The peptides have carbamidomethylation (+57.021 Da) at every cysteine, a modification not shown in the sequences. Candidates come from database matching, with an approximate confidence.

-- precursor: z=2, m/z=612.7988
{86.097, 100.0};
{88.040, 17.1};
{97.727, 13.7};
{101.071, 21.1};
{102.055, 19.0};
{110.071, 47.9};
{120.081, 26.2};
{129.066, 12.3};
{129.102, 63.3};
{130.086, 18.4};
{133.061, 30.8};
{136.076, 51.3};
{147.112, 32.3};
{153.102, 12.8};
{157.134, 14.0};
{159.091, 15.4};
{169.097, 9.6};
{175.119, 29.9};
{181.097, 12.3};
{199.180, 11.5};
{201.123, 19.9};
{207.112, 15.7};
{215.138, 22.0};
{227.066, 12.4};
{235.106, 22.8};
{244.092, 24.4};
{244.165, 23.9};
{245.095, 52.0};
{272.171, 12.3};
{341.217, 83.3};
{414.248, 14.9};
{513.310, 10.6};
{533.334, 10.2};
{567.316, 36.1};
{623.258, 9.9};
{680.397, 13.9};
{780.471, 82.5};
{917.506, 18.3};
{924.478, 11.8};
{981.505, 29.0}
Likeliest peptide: DQGPM[Oxidation]LPEPPK, probability 99%
Molecular formula: C53H85N13O18S
Error: -2.1 ppm
Matched intensity: 48%
Backbone bonds with an ion: 7 of 10
Protein match: Microtubule-associated protein 6 (Map6, Q7TSJ2)
Position in protein: 819-829
Taxon: Mus musculus
Measured neutral mass: 1223.583 Da
Fragment ions:
y1 +K 147.112
y2 +P 244.165
y3 +P 341.217
y5 +PE 567.316
y6 +L 680.397
y8 +PM[Oxidation] 924.478
y9 +G 981.505
b2 +DQ 244.092
y1-H2O 129.102
y1-NH3 130.086
y9-CH4SO 917.506
b2-NH3 227.066
a1 88.040
imm(L/I) 86.097
imm(Q) 101.071
imm(E) 102.055

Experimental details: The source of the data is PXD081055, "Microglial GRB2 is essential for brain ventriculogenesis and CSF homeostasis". Sample organism: Mus musculus. Experimental condition: material: whole brain; genotype: microglia-specific Grb2 knockout (Cx3cr1-Cre Grb2 fl/fl); health: hydrocephalus. The enzyme used for digestion was trypsin. Instrument used: Q Exactive Plus. Fragmentation used: HCD.